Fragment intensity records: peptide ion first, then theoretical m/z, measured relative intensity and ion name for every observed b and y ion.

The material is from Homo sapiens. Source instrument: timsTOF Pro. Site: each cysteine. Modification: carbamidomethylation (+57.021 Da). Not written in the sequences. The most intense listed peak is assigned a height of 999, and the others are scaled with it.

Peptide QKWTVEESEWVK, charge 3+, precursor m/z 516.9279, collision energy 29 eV
246.181 131 y2
324.671 237 y5(2+)
432.261 216 y3
443.240 235 b3
544.288 108 b4
561.303 328 y4
643.356 244 b5
648.335 448 y5
701.836 202 b11(2+)
777.378 999 y6
901.441 115 b7
906.420 436 y7
1005.489 87 y8
1106.536 164 y9

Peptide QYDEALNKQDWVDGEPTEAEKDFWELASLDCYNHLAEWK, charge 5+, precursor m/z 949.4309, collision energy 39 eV
333.192 999 y2
533.272 532 y4
603.275 788 b10(2+)
610.779 669 y9(2+)
646.356 935 y5
668.293 861 y10(2+)
696.315 431 b11(2+)
720.320 339 b6
783.415 559 y6
803.363 541 b13(2+)
803.870 605 y13(2+)
962.458 513 b8

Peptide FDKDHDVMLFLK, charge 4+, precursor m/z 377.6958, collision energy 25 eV
260.197 688 y2
379.659 999 b6(2+)
391.198 562 b3
407.265 512 y3
429.193 823 b7(2+)
520.349 437 y4
643.283 462 b5
758.310 269 b6
857.379 462 b7

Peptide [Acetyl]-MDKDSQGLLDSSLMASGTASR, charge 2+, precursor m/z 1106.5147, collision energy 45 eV
532.207 430 b4
578.289 669 y6
619.239 480 b5
747.298 480 b6
893.451 519 y9
917.403 629 b8
1067.515 999 y11
1295.626 819 y13

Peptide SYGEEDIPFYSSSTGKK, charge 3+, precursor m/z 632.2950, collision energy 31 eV
437.167 569 b4
551.282 812 y10(2+)
607.341 999 y6
607.824 472 y11(2+)
681.236 361 b6
694.373 187 y7
729.859 680 y13(2+)
822.891 611 y15(2+)
857.436 638 y8
1038.442 278 b9
1101.557 368 y10

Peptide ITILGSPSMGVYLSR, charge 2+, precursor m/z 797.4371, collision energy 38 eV
328.223 525 b3
375.235 999 y3
441.307 582 b4
538.298 510 y4
585.361 690 b6
694.388 424 y6
825.429 381 y7
912.461 345 y8
1009.514 618 y9
1056.576 295 b11
1096.546 165 y10
1153.567 611 y11
1266.651 467 y12

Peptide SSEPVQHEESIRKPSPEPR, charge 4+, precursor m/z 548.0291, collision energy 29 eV
272.172 583 y2
401.167 431 b4
498.267 462 y4
583.836 999 y10(2+)
585.299 545 y5
648.357 779 y11(2+)
682.352 340 y6
712.878 598 y12(2+)
765.353 500 b7
781.408 840 y13(2+)
810.447 340 y7
845.437 613 y14(2+)
894.395 696 b8
894.971 666 y15(2+)

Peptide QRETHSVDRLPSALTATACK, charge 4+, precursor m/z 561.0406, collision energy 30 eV
258.132 514 b4(2+)
307.143 687 y2
370.178 514 b6(2+)
378.181 312 y3
414.210 404 b3
479.228 583 y4
515.257 641 b4
550.265 341 y5
555.276 999 b9(2+)
611.818 121 b10(2+)
651.313 600 y6
652.316 196 b5
660.344 167 b11(2+)
702.369 64 y13(2+)
703.860 329 b12(2+)
739.348 704 b6
739.379 491 b13(2+)
751.903 525 y14(2+)
764.397 185 y7
795.419 277 y15(2+)
795.921 479 b14(2+)
846.445 127 b15(2+)
881.963 445 b16(2+)
922.466 150 y9
932.487 370 b17(2+)
1019.519 219 y10

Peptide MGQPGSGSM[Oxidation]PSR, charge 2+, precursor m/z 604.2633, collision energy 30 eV
317.128 611 b3
359.204 256 y3
414.181 341 b4
506.239 196 y4
558.234 120 b6
593.271 307 y5
650.293 273 y6
737.325 542 y7
794.346 559 y8
891.399 999 y9

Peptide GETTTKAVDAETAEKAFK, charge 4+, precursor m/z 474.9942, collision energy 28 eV
309.658 807 b6(2+)
311.682 251 y5(2+)
347.200 569 y6(2+)
365.218 609 y3
389.167 953 b4
493.313 476 y4
497.764 681 y9(2+)
552.264 939 b11(2+)
555.277 410 y10(2+)
604.812 999 y11(2+)
618.309 410 b6
622.356 483 y5
640.330 661 y12(2+)
689.346 119 b7
693.393 628 y6
704.378 787 y13(2+)
788.415 212 b8
794.441 443 y7
805.425 271 y15(2+)
903.442 562 b9
923.483 397 y8
994.520 218 y9
1109.547 225 y10
1279.653 476 y12

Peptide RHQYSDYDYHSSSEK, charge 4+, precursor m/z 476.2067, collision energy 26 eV
293.148 598 b4(2+)
294.167 611 b2
336.664 700 b5(2+)
394.178 999 b6(2+)
419.190 656 y7(2+)
422.226 407 b3
450.219 579 y4
533.223 318 b8(2+)
537.251 725 y5
558.236 636 y9(2+)
585.289 395 b4
659.265 420 y11(2+)
672.321 560 b5
674.310 57 y6
770.316 477 b12(2+)
787.348 255 b6
952.401 185 y8
1065.438 477 b8
1115.464 57 y9
1317.523 382 y11